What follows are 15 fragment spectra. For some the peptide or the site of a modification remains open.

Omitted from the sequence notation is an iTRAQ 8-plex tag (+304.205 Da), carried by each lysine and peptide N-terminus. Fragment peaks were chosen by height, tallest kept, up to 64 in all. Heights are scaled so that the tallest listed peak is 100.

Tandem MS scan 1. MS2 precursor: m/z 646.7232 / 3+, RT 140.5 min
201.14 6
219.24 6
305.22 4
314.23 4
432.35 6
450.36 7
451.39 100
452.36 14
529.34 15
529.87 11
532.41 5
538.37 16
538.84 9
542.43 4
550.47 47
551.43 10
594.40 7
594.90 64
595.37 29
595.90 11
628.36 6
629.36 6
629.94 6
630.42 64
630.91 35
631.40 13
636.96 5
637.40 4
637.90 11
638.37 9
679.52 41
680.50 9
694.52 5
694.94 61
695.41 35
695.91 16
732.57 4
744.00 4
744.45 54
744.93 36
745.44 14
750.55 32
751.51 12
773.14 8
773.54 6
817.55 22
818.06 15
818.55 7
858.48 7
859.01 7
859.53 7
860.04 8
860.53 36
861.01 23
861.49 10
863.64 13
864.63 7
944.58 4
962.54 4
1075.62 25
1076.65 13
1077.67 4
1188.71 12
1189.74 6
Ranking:
#1 AAFVGLPVEEAVK, probability 95%
Precursor mass error: +1.6 ppm
Measured neutral mass: 1937.148 Da
Peaks accounted for: 432.35 b6²⁺ | 451.39 y1 | 452.36 y1+i | 529.34 y7-H2O²⁺ | 532.41 y2-H2O | 538.37 y7²⁺ | 550.47 y2 | 551.43 y2+i | 594.40 b3 | 594.90 y8²⁺ or b9²⁺ | 694.94 b11²⁺ | 744.45 b12²⁺ | 750.55 y4 or b5 | 773.14 y12-H2O²⁺ | 863.64 b6 | 864.63 b6+i | 1075.62 y7 | 1076.65 y7+i | 1188.71 y8 or b9

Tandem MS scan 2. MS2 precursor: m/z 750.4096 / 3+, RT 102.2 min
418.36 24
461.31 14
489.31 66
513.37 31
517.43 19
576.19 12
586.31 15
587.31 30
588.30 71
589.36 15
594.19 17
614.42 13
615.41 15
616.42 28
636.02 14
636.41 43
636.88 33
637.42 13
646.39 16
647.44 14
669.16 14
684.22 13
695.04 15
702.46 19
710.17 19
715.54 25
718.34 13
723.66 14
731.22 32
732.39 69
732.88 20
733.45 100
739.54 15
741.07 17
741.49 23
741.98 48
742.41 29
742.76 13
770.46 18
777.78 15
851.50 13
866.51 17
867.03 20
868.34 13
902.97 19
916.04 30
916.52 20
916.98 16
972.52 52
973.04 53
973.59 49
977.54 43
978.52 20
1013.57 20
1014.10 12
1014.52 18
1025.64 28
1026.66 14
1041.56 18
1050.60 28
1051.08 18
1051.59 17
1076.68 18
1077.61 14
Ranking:
#1 LVTDEDVFPTKYGR as its M+1 isotope, probability 55%
#2 something else, probability 45%
Measured neutral mass: 2248.207 Da (M+1 peak)
Peaks accounted for: 418.36 b1 | 489.31 a2 | 513.37 y6²⁺ | 517.43 b2 | 587.31 y7²⁺ | 636.41 y8²⁺ | 715.54 b4-H2O | 733.45 b4 | 866.51 y12²⁺ | 916.04 y13²⁺ | 977.54 b6 | 978.52 b6+i | 1025.64 y6 | 1026.66 y6+i | 1076.68 b7 | 1077.61 b7+i

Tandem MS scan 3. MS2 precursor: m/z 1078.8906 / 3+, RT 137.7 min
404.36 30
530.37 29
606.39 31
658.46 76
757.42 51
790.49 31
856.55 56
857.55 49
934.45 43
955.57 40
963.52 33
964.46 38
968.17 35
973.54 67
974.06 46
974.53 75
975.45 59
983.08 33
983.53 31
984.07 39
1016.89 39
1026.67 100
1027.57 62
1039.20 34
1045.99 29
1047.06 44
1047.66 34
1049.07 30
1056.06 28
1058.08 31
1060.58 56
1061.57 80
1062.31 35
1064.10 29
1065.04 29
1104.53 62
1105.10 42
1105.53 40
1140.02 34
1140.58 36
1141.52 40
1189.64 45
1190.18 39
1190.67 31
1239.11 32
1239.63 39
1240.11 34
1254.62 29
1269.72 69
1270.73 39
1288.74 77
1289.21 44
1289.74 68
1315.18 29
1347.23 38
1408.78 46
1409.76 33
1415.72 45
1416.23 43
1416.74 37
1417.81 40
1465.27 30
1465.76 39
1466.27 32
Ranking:
#1 VSDAISTQYPVVDHEFDAVVVGAGGAGLR as its M+1 isotope, probability 75%
#2 VSDAISTQ[Deamidated]YPVVDHEFDAVVVGAGGAGLR, probability 10%
#3 something else, probability 15%
The extra dalton could be deamidation or an isotope peak.
Measured neutral mass: 3233.650 Da (M+1 peak)
Peaks accounted for (top candidate): 404.36 b1 | 530.37 y6 | 606.39 b3 | 658.46 y8 | 757.42 y9 | 790.49 b5 | 856.55 y10 | 934.45 y19²⁺ | 955.57 y11 | 973.54 b15²⁺ | 983.08 y20²⁺ | 1026.67 y12 | 1027.57 y12+i | 1047.06 b16²⁺ | 1104.53 b17²⁺ | 1140.02 b18²⁺ | 1189.64 b19²⁺ | 1239.63 b20²⁺ | 1269.72 b9 | 1270.73 b9+i | 1288.74 y14 or b21²⁺ | 1415.72 y28²⁺ | 1417.81 y15 | 1465.76 b11

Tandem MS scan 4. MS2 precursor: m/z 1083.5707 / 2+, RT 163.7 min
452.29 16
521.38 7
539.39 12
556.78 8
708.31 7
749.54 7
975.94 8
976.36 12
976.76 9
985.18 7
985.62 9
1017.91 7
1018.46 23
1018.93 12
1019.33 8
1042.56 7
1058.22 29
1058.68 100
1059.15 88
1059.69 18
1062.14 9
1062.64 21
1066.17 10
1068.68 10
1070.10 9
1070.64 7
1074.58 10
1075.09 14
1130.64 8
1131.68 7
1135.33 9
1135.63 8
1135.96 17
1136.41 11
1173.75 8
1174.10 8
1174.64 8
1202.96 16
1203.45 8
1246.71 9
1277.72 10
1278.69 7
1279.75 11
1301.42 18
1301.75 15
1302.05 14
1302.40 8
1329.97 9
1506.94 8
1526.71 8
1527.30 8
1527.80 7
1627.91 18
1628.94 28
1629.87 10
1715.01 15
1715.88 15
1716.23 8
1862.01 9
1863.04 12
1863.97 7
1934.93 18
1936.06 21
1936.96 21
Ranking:
#1 FSPLTANLMNLLAEN[Deamidated]GR, probability 80%
#2 something else, probability 20%
Measured neutral mass: 2165.127 Da
Peaks accounted for: 452.29 b1 | 521.38 b2-H2O | 539.39 b2 | 749.54 b4 | 1018.46 y9 | 1074.58 prec-H2O²⁺ | 1130.64 b8-H2O | 1279.75 b9 | 1506.94 b11 | 1627.91 y15 | 1715.01 y16 | 1715.88 y16+i | 1934.93 b15 | 1936.06 b15+i

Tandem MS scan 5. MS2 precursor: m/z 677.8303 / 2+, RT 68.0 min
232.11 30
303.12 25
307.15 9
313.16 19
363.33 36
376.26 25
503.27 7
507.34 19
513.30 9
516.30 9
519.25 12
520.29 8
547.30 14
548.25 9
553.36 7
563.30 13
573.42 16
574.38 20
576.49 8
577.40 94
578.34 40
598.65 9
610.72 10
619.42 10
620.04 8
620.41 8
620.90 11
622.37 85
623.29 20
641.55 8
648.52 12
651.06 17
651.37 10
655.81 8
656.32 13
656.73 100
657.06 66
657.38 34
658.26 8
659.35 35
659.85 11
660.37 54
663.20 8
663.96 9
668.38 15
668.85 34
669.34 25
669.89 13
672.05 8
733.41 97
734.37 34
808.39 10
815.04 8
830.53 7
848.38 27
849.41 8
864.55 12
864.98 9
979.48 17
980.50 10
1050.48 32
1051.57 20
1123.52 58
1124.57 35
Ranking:
#1 AMN[Deamidated]GESLDGR, probability 98%
Precursor mass error: -3.0 ppm
Measured neutral mass: 1353.646 Da
Peaks accounted for: 232.11 y2 | 376.26 b1 | 507.34 b2 | 547.30 y5 | 622.37 b3 | 623.29 b3+i | 651.37 a4 | 659.35 y6-NH3 | 668.85 prec-H2O²⁺ | 733.41 y7 | 734.37 y7+i | 808.39 b5 | 830.53 y8-H2O | 848.38 y8 | 849.41 y8+i | 979.48 y9 | 980.50 y9+i | 1123.52 b8 | 1124.57 b8+i

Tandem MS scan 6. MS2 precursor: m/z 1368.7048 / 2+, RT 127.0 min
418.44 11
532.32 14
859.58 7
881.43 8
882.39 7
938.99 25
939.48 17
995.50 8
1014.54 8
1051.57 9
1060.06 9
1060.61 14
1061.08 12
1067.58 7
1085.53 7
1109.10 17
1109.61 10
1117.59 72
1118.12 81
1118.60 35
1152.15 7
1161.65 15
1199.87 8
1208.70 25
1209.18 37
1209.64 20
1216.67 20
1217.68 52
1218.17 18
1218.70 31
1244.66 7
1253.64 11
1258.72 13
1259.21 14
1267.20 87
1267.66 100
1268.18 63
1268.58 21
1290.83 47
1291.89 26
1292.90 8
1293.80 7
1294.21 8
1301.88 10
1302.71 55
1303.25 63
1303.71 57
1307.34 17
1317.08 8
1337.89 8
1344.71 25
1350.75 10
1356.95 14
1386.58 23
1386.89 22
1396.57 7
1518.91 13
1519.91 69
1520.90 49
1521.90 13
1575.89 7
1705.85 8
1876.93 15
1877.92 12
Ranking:
#1 LNPNKDNDGGAGDLEDSLVAL as its M+1 isotope, probability 45%
#2 LNPNKDN[Deamidated]DGGAGDLEDSLVAL, probability 40%
#3 LNPN[Deamidated]KDNDGGAGDLEDSLVAL, probability 10%
The extra dalton could be deamidation or an isotope peak.
Measured neutral mass: 2735.395 Da (M+1 peak)
Peaks accounted for (top candidate): 418.44 b1 | 532.32 b2 | 859.58 y8 | 881.43 b12²⁺ | 938.99 b13²⁺ | 995.50 b14²⁺ | 1060.06 b15²⁺ | 1117.59 b16²⁺ | 1152.15 b17-H2O²⁺ | 1216.67 y13 | 1217.68 b18²⁺ | 1267.20 b19²⁺ | 1290.83 b6 | 1291.89 b6+i | 1302.71 b20²⁺ | 1386.89 b7-H2O | 1519.91 b8 | 1520.90 b8+i | 1876.93 b13 | 1877.92 b13+i

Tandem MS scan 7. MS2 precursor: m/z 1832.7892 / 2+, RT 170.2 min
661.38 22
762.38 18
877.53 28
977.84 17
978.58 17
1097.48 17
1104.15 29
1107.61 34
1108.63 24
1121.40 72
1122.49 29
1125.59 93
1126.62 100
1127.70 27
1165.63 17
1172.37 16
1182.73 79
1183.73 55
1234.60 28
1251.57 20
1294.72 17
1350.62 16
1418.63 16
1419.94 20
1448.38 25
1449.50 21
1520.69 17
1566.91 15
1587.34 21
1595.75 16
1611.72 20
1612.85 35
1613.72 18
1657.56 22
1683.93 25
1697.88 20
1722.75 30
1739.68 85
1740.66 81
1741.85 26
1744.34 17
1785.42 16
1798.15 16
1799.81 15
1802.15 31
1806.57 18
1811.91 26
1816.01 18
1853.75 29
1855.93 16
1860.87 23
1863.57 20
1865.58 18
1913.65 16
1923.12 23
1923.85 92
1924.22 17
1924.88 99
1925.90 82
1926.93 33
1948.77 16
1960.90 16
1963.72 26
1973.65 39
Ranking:
#1 INETDTFGPGDDDEIQFDDIGDDDEDIDDI as its M+2 isotope, probability 85%
#2 something else, probability 15%
Measured neutral mass: 3663.564 Da (M+2 peak)
Peaks accounted for: 661.38 b3 | 762.38 b4 | 877.53 b5 | 978.58 b6 | 1107.61 b7-H2O | 1121.40 y10 | 1122.49 y10+i | 1125.59 b7 | 1165.63 b8-NH3 | 1182.73 b8 | 1183.73 b8+i | 1234.60 y11 | 1251.57 a9 | 1611.72 y14 | 1739.68 y15 | 1740.66 y15+i | 1923.85 b15

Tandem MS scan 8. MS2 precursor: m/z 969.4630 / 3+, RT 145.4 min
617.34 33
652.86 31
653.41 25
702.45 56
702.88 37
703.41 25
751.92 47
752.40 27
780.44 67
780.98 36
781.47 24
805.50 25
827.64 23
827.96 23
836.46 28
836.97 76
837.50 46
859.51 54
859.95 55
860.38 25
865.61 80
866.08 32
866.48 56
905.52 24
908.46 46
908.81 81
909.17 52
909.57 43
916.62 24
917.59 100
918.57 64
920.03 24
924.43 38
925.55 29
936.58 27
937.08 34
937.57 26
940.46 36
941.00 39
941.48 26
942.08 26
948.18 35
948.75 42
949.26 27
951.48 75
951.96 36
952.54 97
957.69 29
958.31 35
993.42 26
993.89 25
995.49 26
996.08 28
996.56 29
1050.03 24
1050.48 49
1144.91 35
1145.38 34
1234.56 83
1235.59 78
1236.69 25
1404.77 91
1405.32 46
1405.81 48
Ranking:
#1 VEM[Oxidation]EDAHTAVVGIPHGLEDWSFF, probability 80%
#2 something else, probability 20%
Measured neutral mass: 2905.367 Da
Peaks accounted for: 617.34 b8²⁺ | 652.86 b9²⁺ | 702.88 y12²⁺ | 751.92 b11²⁺ | 780.44 b12²⁺ | 827.96 b13-H2O²⁺ | 836.97 b13²⁺ | 865.61 b21³⁺ | 924.43 b5 | 995.49 b6 | 1234.56 y10 | 1235.59 y10+i | 1404.77 y12

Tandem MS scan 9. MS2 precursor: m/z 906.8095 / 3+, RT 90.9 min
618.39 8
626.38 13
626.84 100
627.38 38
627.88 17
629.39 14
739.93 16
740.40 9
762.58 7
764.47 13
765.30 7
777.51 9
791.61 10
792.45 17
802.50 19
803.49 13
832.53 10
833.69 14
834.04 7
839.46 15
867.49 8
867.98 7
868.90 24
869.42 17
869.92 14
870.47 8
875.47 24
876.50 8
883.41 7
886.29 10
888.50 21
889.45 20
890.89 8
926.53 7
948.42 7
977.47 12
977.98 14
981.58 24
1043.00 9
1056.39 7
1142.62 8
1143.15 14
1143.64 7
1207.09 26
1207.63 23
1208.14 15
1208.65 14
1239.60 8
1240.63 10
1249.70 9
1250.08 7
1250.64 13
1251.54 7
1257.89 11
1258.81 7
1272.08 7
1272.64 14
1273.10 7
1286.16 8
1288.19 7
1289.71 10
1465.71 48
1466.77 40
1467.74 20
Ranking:
#1 EKDRDPEAQFEMPYVVR as its M+1 isotope, probability 90%
Measured neutral mass: 2717.407 Da (M+1 peak)
Peaks accounted for: 626.84 b5²⁺ | 739.93 b7²⁺ | 764.47 y6 | 765.30 y6+i | 839.46 b9²⁺ | 868.90 y14²⁺ | 875.47 y7-H2O | 926.53 y15²⁺ | 977.98 b11²⁺ | 981.58 b3 | 1043.00 b12²⁺ | 1142.62 y16²⁺ | 1239.60 y10 | 1272.64 b16²⁺ | 1465.71 y12 | 1466.77 y12+i

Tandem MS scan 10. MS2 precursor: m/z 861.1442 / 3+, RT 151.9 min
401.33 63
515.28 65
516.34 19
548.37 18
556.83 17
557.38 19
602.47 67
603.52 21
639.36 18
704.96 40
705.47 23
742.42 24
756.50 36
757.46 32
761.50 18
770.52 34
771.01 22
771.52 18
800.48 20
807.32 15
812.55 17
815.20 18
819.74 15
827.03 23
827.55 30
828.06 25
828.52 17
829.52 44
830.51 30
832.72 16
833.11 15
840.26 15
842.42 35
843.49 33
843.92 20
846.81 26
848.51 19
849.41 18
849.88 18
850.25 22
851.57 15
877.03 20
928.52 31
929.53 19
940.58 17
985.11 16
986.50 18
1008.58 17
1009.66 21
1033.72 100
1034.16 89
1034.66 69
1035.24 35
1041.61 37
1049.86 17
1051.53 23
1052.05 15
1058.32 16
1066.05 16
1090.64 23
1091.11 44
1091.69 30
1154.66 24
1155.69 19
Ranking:
#1 IAIPGLAGAGN[Deamidated]SVLLVSNLNPER as its M+1 isotope, probability 90%
Measured neutral mass: 2580.411 Da (M+1 peak)
Peaks accounted for: 401.33 y3 | 515.28 y4 | 516.34 y4+i | 602.47 b3 | 603.52 b3+i | 704.96 b13-H2O²⁺ | 742.42 y6 | 756.50 b5 | 761.50 b14-H2O²⁺ | 770.52 b14²⁺ | 827.03 b15²⁺ | 829.52 y7 | 830.51 y7+i | 851.57 b6-H2O | 928.52 y8 | 929.53 y8+i | 940.58 b7 | 1033.72 b19²⁺ | 1041.61 y9 | 1091.11 b20²⁺ | 1154.66 y10 | 1155.69 y10+i

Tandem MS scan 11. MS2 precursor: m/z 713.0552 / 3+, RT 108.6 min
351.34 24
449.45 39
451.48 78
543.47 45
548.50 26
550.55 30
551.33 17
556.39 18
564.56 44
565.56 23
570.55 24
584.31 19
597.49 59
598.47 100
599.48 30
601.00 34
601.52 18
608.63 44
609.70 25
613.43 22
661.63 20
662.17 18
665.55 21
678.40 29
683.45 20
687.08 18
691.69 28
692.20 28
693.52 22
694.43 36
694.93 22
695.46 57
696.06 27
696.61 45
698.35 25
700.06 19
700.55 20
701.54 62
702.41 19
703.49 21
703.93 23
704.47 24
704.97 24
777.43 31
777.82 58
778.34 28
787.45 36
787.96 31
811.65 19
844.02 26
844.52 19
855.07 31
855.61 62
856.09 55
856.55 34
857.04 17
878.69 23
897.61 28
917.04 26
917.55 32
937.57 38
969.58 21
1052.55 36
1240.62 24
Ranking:
#1 LFQEDN[Deamidated]GMPVHLK, probability 99%
Precursor mass error: -2.9 ppm
Measured neutral mass: 2136.144 Da
Peaks accounted for: 351.34 y3²⁺ | 449.45 y5²⁺ | 451.48 y1 | 543.47 y7²⁺ | 564.56 y2 | 601.00 y8²⁺ | 665.55 a3 | 693.52 b3 | 701.54 y3 | 702.41 y3+i | 844.02 b12²⁺ | 897.61 y5 | 937.57 b5 | 1052.55 b6 | 1240.62 b8

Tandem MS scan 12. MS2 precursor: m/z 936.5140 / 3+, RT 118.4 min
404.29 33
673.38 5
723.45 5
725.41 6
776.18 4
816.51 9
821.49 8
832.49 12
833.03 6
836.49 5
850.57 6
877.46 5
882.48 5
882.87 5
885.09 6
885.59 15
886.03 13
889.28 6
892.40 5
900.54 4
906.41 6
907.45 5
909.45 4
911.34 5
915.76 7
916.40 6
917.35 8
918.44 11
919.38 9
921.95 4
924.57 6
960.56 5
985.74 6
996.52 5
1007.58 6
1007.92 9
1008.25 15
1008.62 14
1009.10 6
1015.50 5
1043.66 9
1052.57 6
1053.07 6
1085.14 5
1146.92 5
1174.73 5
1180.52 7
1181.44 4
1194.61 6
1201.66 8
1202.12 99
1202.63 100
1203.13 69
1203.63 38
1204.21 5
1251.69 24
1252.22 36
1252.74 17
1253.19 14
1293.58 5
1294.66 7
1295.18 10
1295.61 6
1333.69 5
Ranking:
#1 VPEEEKETN[Deamidated]VQVLMVLGAGR, probability 55%
#2 VPEEEKETNVQ[Deamidated]VLMVLGAGR, probability 20%
#3 VPEEEKETNVQVLMVLGAGR as its M+1 isotope, probability 15%
Measured neutral mass: 2806.520 Da
Peaks accounted for (top candidate): 404.29 b1 | 816.51 y8 | 915.76 y9 | 960.56 y15²⁺ | 1043.66 y10 | 1053.07 b13²⁺ | 1202.63 y19²⁺

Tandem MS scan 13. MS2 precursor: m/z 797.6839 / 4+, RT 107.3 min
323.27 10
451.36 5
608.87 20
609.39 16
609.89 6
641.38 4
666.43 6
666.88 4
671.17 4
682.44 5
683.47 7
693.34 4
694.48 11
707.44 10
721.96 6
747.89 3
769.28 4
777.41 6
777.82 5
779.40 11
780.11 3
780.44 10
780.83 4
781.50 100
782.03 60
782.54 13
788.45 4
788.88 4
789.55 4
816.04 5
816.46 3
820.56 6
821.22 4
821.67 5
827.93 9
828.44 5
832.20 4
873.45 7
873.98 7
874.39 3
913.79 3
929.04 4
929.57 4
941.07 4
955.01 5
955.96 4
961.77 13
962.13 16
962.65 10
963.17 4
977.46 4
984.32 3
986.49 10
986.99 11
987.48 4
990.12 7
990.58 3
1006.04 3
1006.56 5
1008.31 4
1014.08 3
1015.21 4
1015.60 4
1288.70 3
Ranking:
#1 SVSELPIM[Oxidation]HQDWLN[Deamidated]GKEFK, probability 95%
Precursor mass error: -2.7 ppm
Measured neutral mass: 3186.706 Da
Peaks accounted for: 451.36 y1 | 608.87 y5²⁺ | 707.44 b4 | 721.96 b10²⁺ | 779.40 b11²⁺ | 820.56 b5 | 827.93 y15³⁺ | 873.45 y9²⁺ | 986.99 b14²⁺ | 1015.21 b15²⁺

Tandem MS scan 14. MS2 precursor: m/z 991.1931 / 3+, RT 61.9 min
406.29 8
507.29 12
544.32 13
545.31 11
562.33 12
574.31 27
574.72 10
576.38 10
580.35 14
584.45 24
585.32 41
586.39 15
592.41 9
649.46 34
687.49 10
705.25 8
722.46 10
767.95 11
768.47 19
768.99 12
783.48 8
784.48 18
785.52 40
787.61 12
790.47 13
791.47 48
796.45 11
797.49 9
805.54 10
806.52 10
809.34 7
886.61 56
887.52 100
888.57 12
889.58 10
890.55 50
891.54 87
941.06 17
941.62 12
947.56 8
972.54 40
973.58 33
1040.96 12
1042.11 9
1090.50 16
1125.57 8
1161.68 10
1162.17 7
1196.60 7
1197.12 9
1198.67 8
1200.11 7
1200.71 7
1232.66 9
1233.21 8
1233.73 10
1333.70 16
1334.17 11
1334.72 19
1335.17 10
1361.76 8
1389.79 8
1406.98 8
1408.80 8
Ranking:
#1 SDAAPAASDSKPSSAEPAPSSK as its M+1 isotope, probability 90%
Measured neutral mass: 2970.557 Da (M+1 peak)
Peaks accounted for: 507.29 b2 | 649.46 b4 | 722.46 y4 | 796.45 b11-H2O²⁺ | 805.54 b11²⁺ | 890.55 y6 | 941.06 y13²⁺ or b14²⁺ | 947.56 a8 | 1040.96 b16²⁺ | 1090.50 b9 or y8 | 1125.57 b18²⁺ | 1161.68 y18²⁺ | 1197.12 y19²⁺ | 1232.66 y20²⁺ | 1361.76 y11

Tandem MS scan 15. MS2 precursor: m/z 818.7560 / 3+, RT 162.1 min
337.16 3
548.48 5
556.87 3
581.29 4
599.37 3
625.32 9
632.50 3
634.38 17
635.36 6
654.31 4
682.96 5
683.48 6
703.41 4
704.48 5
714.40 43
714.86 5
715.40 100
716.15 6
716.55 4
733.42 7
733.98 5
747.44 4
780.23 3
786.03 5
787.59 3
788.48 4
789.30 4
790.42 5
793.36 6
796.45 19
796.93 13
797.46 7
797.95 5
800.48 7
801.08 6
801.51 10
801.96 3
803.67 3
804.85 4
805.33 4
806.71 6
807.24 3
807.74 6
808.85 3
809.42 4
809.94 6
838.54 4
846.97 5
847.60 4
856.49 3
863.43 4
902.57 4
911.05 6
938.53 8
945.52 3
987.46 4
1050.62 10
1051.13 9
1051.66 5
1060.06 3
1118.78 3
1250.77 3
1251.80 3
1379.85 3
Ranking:
#1 LLDFGSLSNLQVTQPTVGM[Oxidation]N, probability 90%
Precursor mass error: -12.9 ppm
Measured neutral mass: 2453.246 Da
Peaks accounted for: 337.16 y3 | 634.38 y6 | 635.36 y6+i | 682.96 b10²⁺ | 793.36 b4 | 796.45 b12²⁺ | 863.43 y8 | 911.05 b14²⁺ | 1050.62 b7 | 1251.80 b9

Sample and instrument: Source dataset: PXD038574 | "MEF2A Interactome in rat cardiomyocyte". The sample originates from Rattus norvegicus. Conditions of this sample: strain: Sprague Dawley; material: primary neonatal cardiomyocytes; treatment: anti-Flag immunoprecipitation; medium: DMEM/F12 with 10% fetal bovine serum; mixed conditions: 3 Flag-MEF2A transfected and 3 non-transfected control IPs. The protease used was trypsin. Recorded with CID fragmentation (instrument: Orbitrap Fusion). Fragment tolerance: 0.5 m/z.